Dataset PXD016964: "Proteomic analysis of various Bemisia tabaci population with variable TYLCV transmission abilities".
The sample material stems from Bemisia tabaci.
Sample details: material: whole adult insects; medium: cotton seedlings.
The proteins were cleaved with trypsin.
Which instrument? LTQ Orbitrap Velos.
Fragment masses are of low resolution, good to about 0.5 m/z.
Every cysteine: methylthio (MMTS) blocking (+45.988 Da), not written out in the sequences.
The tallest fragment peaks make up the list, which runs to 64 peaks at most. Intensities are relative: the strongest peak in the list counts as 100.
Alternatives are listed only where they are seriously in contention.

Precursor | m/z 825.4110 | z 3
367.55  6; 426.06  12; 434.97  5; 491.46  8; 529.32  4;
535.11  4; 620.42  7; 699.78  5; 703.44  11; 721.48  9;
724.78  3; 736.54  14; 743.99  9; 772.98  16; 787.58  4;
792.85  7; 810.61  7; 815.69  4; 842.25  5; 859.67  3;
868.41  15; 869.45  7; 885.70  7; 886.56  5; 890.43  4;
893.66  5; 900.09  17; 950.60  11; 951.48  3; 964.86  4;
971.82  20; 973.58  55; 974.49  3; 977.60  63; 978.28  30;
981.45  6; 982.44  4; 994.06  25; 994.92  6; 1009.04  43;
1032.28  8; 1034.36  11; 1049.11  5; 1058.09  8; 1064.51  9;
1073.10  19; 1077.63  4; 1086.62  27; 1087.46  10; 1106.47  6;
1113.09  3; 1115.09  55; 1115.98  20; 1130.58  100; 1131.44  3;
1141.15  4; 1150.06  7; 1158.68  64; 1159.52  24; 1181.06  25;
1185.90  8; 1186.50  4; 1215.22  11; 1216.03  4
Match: ITDQAFDVLGFSQQEKDEIYK, probability 0.45; alternatively LTDQAFDVLGFSQQEKDEIYK, probability 0.45
I/L variants: identical fragment masses.
Annotation, taking the likeliest candidate:
367.55  6 <none>; 426.06  12 <none>; 434.97  5 <none>; 491.46  8 <y12+++>; 529.32  4 <b5>;
535.11  4 <none>; 620.42  7 <none>; 699.78  5 <none>; 703.44  11 <none>; 721.48  9 <none>;
724.78  3 <none>; 736.54  14 <y12++>; 743.99  9 <none>; 772.98  16 <none>; 787.58  4 <none>;
792.85  7 <y13++>; 810.61  7 <none>; 815.69  4 <none>; 842.25  5 <none>; 859.67  3 <none>;
868.41  15 <none>; 869.45  7 <none>; 885.70  7 <none>; 886.56  5 <none>; 890.43  4 <b8>;
893.66  5 <none>; 900.09  17 <y15++>; 950.60  11 <none>; 951.48  3 <none>; 964.86  4 <none>;
971.82  20 <none>; 973.58  55 <y16++>; 974.49  3 <none>; 977.60  63 <none>; 978.28  30 <none>;
981.45  6 <none>; 982.44  4 <none>; 994.06  25 <none>; 994.92  6 <none>; 1009.04  43 <y17++>;
1032.28  8 <none>; 1034.36  11 <none>; 1049.11  5 <none>; 1058.09  8 <none>; 1064.51  9 <none>;
1073.10  19 <y18++>; 1077.63  4 <none>; 1086.62  27 <none>; 1087.46  10 <none>; 1106.47  6 <none>;
1113.09  3 <none>; 1115.09  55 <none>; 1115.98  20 <none>; 1130.58  100 <y19++>; 1131.44  3 <none>;
1141.15  4 <none>; 1150.06  7 <none>; 1158.68  64 <none>; 1159.52  24 <none>; 1181.06  25 <y20++>;
1185.90  8 <none>; 1186.50  4 <none>; 1215.22  11 <none>; 1216.03  4 <none>